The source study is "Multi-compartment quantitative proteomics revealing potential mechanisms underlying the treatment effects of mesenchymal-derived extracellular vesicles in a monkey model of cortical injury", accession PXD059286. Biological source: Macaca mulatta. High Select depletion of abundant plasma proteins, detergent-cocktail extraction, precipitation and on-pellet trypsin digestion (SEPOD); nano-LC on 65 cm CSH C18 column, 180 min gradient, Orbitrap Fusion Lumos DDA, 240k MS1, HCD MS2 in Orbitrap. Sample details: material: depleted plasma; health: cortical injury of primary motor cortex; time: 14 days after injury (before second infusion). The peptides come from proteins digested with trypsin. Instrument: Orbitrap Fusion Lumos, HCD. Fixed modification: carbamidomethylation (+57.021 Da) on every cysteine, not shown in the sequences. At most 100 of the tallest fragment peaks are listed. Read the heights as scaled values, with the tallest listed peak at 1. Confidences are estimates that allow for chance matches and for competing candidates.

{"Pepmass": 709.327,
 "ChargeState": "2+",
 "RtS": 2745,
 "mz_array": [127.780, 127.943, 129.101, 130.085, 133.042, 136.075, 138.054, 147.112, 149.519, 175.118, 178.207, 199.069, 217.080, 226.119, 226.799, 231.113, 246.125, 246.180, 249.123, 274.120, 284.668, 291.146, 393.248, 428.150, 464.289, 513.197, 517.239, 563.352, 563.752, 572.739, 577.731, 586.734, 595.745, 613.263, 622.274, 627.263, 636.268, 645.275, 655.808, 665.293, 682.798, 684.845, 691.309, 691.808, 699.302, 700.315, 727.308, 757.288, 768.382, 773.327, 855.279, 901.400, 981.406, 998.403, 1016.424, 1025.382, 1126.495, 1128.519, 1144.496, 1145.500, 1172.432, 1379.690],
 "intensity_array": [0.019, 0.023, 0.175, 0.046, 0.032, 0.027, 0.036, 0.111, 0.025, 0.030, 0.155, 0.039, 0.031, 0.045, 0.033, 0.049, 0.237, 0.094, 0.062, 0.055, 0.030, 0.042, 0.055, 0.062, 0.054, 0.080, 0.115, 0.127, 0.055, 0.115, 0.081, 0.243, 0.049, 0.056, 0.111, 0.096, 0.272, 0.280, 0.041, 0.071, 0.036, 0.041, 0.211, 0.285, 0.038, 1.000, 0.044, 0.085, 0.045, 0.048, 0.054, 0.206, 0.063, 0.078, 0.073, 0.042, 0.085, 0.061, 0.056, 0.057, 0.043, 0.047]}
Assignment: CLKDGAGDVAFVK + a calcium ion in place of two protons (+37.947 Da) (site open)
How sure: 90%
Lower-ranked matches: none
Labelled peaks: parent-H2O++ = 700.315 | b12++ = 636.268 | b11++ = 586.734 | a2 = 246.125 | y9 = 901.400 | y1-H2O = 129.101 | y5 = 563.352 | b4 = 517.239 | y1 = 147.112 | b12-H2O++ = 627.263 | y2 = 246.180 | y11-H2O = 1126.495 | b11-H2O++ = 577.731 | b10++ = 513.197 | y10-H2O = 998.403 | y10 = 1016.424 | b8++ = 428.150 | y11-H2O++ = 563.752 | y3 = 393.248 | b2 = 274.120 | y4 = 464.289 | b8 = 855.279 | y1-NH3 = 130.085 | b10 = 1025.382 | y6-NH3 = 699.302 | a1 = 133.042